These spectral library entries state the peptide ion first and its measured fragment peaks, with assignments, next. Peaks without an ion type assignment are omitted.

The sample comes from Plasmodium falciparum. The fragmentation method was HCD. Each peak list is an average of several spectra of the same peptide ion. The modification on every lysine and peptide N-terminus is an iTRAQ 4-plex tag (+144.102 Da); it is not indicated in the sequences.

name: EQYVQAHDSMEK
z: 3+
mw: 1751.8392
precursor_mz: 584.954
MZ: [101.071, 102.055, 110.072, 136.076, 145.109, 181.109, 209.105, 228.136, 246.158, 253.095, 274.154, 276.158, 291.217, 324.133, 340.128, 391.200, 402.214, 402.249, 420.260, 436.709, 445.715, 481.234, 500.755, 536.256, 536.752, 537.284, 549.758, 551.301, 558.269, 565.278, 578.955, 579.287, 592.781, 601.786, 620.323, 636.353, 638.335, 664.347, 735.351, 753.362, 764.412, 792.406, 846.418, 863.443, 890.423, 961.460]
height: [11, 3, 100, 15, 30, 10, 8, 3, 12, 18, 22, 3, 65, 5, 2, 3, 24, 9, 20, 4, 19, 3, 3, 2, 3, 13, 3, 13, 13, 49, 3, 5, 2, 5, 3, 5, 41, 34, 4, 37, 3, 23, 2, 13, 9, 5]
ion: ["immonium Q", "immonium E", "immonium H", "immonium Y", "cleaved tag", "internal-AH-CO", "internal-AH", "internal-VQ", "a1", "internal-HD", "b1", "y3 2+", "y1", "internal-AHD", "internal-HDS", "internal-QYV", "b2", "y2-H2O", "y2", "y6-H2O 2+", "y6 2+", "y7 2+", "b7 2+", "y8-H2O 2+", "y8-NH3 2+", "a3", "b8-NH3 2+", "y3", "b8 2+", "b3", "prec-H2O 3+", "prec-NH3 3+", "b9-H2O 2+", "b9 2+", "y4-H2O", "a4", "y4", "b4", "y5-H2O", "y5", "a5", "b5", "b6-NH3", "b6", "y6", "y7"]
Certainty: very high

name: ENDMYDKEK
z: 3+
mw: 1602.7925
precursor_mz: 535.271
MZ: [136.075, 145.107, 291.214, 346.731, 388.194, 388.231, 395.732, 402.248, 404.245, 420.258, 476.769, 485.776, 503.222, 517.275, 529.267, 542.293, 551.297, 592.779, 608.808, 634.263, 657.306, 665.832, 666.335, 692.456, 797.324, 807.483, 912.354, 970.542]
height: [3, 9, 42, 100, 4, 3, 2, 26, 4, 15, 4, 40, 70, 4, 17, 3, 89, 8, 12, 11, 11, 27, 27, 8, 3, 7, 25, 2]
ion: ["immonium Y", "cleaved tag", "y1", "y3 2+", "b2", "internal-DK", "y4-NH3 2+", "y2-H2O", "y4 2+", "y2", "y5-H2O 2+", "y5 2+", "b3", "internal-DKE", "prec-H2O 3+", "y6-H2O 2+", "y6 2+", "b7 2+", "y7 2+", "b4", "b8 2+", "y8 2+", "y8 2+ isotope", "y3", "b5", "y4", "b6", "y5"]
Certainty: very high